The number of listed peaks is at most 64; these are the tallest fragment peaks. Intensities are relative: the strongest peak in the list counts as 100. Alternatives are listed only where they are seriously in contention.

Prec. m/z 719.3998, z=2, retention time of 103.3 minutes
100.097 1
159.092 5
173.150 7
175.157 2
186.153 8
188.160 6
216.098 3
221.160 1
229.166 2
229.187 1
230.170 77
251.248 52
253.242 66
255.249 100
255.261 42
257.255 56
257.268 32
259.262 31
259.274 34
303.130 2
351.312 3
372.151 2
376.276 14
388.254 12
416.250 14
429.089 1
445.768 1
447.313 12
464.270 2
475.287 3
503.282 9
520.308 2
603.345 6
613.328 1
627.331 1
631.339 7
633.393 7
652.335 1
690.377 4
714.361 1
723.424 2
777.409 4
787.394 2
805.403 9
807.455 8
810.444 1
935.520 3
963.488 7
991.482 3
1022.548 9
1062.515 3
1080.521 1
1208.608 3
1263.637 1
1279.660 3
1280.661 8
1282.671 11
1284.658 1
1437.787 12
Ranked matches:
1. [TMT6plex]-WSQSSWAK[TMT6plex], 0.99
Modified residues: a TMT 6/10/11-plex tag on the N-terminus and a TMT 6/10/11-plex tag on K8 | Calculated mass: 1436.7818 Da | Explained intensity: 32% | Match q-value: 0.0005 | Protein: Large ribosomal subunit protein eL14 (A0A3Q2DLH5)
Fragment matches: 230.17 = whole tag; 376.28 = y1; 416.25 = b1; 447.31 = y2; 388.25 = a1; 1437.79 = parent; 503.28 = b2; 1022.55 = y7; 805.40 = b5; 807.46 = y5; 963.49 = a6; 633.39 = y3; 631.34 = b3; 603.35 = a3; 159.09 = Imm-W; 777.41 = a5; 991.48 = b6; 935.52 = y6; 1062.52 = b7; 475.29 = a2; 787.39 = b5-H2O; 613.33 = b3-H2O

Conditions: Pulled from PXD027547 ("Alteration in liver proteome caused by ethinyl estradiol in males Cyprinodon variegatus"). Sample organism: Cyprinodon variegatus. Sample details: run type: fraction series; material: liver; sex: male; TMT mix: 5 ethinyl estradiol 100 ng/L pools and 5 solvent control (DMSO) pools; time: 7 days exposure. The protein sample was treated with trypsin for digestion. The spectra were recorded on LTQ Orbitrap Elite.